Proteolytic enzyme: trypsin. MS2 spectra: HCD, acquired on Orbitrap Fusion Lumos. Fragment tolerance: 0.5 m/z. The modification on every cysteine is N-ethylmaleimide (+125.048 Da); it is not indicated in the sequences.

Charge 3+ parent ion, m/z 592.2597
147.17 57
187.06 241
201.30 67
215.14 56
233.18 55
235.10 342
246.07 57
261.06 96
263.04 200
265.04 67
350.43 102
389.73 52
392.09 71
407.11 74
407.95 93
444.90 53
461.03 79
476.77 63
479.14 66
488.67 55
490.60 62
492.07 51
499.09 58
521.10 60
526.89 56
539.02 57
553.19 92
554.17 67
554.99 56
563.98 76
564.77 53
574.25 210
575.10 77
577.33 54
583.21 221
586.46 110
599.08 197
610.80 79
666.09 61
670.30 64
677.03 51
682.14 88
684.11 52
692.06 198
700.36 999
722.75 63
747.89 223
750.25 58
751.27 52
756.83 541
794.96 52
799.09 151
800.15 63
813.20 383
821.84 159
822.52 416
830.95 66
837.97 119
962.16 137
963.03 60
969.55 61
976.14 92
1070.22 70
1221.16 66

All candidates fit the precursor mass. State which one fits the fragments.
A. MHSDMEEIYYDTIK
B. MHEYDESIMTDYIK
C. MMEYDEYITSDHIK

Candidate C, MMEYDEYITSDHIK. A count of matched b and y ions gives 2 for A, 3 for B and 19 for C.

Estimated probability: 99%
Matched peaks: 235.10 a2 | 263.04 b2 | 350.43 y6^2 | 392.09 b3 | 407.11 y7^2 | 488.67 y8^2 | 553.19 y9^2 | 586.46 precursor-H2O^3 | 599.08 y5 | 610.80 y10^2 | 682.14 y6-H2O | 692.06 y11^2 | 700.36 y6 | 747.89 y12-H2O^2 | 756.83 y12^2 | 799.09 b6 | 800.15 b6 M+1 | 813.20 y7 | 822.52 y13^2 | 962.16 b7 | 963.03 b7 M+1 | 976.14 y8